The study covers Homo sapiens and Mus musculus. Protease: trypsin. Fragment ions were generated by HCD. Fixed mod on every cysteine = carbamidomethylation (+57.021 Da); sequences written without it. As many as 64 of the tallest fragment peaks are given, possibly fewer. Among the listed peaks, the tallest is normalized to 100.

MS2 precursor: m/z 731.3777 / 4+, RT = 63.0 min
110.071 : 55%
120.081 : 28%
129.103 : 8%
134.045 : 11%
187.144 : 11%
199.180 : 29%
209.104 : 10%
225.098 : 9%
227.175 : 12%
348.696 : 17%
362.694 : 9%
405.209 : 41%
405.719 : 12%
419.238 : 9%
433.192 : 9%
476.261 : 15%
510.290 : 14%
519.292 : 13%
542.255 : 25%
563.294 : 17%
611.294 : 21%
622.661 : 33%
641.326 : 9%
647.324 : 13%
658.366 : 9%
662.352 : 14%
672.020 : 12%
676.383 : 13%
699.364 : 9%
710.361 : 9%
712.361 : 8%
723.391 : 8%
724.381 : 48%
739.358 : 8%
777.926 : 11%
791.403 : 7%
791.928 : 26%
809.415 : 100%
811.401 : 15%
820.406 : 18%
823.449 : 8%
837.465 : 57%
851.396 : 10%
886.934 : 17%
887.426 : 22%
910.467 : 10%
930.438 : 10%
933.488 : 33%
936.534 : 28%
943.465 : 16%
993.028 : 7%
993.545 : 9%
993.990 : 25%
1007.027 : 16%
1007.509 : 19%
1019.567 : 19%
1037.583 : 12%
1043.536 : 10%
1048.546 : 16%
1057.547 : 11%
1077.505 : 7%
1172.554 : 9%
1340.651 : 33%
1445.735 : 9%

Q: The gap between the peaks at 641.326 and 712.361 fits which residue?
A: It works out to 71.035, which fits alanine (A) (residue mass 71.037).

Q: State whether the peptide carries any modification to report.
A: No.

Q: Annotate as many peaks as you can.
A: [(110.07, "Imm-H"), (120.08, "Imm-F"), (134.05, "y1"), (199.18, "a2"), (209.10, "int(HA)"), (225.10, "int(SH)"), (227.18, "b2"), (362.69, "b6++"), (405.21, "y8++"), (419.24, "b7++"), (433.19, "int(ASHH)"), (476.26, "int(PAVHA)"), (510.29, "b9-H2O++"), (519.29, "b9++"), (542.26, "y5"), (563.29, "int(PAVHAS)"), (611.29, "b5"), (622.66, "b17+++"), (641.33, "y6"), (712.36, "y7"), (723.39, "b13++"), (724.38, "b6"), (739.36, "y14++"), (791.40, "y8-H2O"), (791.93, "b14++"), (809.42, "y8"), (837.47, "b7"), (851.40, "y16++"), (886.93, "y17++"), (910.47, "y9"), (933.49, "b17++"), (936.53, "b8"), (943.47, "y18++"), (993.99, "y19++"), (1007.03, "b18++"), (1019.57, "b9-H2O"), (1037.58, "b9"), (1043.54, "y20++"), (1048.55, "b19-H2O++"), (1057.55, "y10"), (1172.55, "y11"), (1340.65, "y13")]

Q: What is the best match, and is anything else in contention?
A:
#1 LLSHCLLVTLASHHPADFTPAVHASLD (confidence 99%)

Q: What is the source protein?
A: Hemoglobin subunit alpha (Hba, P01942, Mus musculus), residues 101 to 127; number of other genes with the same peptide: 5.

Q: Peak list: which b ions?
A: b2, b5, b6, b7, b8, b9, b13, b14, b17 and b18.